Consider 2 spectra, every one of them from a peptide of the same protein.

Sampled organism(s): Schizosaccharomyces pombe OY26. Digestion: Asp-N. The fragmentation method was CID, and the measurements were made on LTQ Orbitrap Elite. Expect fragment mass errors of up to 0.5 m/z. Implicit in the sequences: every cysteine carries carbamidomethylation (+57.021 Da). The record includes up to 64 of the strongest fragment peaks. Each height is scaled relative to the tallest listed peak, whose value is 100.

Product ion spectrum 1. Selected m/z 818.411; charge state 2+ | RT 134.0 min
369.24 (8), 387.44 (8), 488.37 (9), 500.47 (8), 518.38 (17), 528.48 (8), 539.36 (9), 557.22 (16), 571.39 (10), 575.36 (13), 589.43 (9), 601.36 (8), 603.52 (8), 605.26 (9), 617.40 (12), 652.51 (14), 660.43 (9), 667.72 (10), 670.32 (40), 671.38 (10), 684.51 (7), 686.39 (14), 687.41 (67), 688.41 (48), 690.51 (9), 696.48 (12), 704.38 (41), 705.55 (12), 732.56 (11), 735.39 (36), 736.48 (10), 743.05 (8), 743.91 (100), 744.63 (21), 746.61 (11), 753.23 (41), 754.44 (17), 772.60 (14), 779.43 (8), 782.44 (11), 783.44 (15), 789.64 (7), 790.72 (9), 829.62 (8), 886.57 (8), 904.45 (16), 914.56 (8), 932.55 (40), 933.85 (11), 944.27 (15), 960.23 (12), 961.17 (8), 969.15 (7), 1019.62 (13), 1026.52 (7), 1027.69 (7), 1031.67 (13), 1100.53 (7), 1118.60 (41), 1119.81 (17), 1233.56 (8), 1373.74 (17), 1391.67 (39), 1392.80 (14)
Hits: {"DTLQM(ox)VISDVDGTLL": "high, 99%"}
Ion assignments:
500.47: y5-H2O
518.38: y5
605.26: b5
617.40: y6
686.39: b6-H2O
687.41: b6-NH3
704.38: b6
705.55: b6 M+1
732.56: y7
886.57: b8-H2O
904.45: b8
914.56: y9-H2O
932.55: y9
1019.62: b9
1031.67: y10
1100.53: b10-H2O
1118.60: b10
1233.56: b11
1373.74: b13-H2O
1391.67: b13
1392.80: b13 M+1

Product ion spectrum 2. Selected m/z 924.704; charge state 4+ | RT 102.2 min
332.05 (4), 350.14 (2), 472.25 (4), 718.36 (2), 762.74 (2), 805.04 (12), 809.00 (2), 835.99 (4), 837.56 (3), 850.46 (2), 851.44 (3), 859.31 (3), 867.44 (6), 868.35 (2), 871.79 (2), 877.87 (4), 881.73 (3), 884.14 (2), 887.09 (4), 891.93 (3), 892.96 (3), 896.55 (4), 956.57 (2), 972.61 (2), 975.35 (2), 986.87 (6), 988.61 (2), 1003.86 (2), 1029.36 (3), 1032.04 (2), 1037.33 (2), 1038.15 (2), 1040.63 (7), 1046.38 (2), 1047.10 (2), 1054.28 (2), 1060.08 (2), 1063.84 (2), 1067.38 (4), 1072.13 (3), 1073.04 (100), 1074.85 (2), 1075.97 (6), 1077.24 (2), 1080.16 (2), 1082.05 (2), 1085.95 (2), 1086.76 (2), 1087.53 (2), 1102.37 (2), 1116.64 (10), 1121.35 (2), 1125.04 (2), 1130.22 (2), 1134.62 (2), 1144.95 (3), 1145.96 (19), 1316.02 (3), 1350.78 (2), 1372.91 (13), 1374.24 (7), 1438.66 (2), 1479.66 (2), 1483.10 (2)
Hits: {"DFSMPCEEAIEKVKSGEIKVIKMAVCEDPDKL": "high, 99%"}
Ion assignments:
332.05: b3-H2O
472.25: y4
859.31: y7-NH3
867.44: b7
868.35: b7 M+1
975.35: y8
1067.38: b9
1073.04: y28+++
1116.64: y29+++
1130.22: y20++

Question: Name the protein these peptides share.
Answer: Uncharacterized hydrolase C25B8.12c (SPAC25B8.12c, Q9UTA6).

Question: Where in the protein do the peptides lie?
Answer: DTLQMVISDVDGTLL (14-28), DFSMPCEEAIEKVKSGEIKVIKMAVCEDPDKL (151-182).

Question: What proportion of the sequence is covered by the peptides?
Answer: The peptides include 47 of the 303 residues of the protein (16%).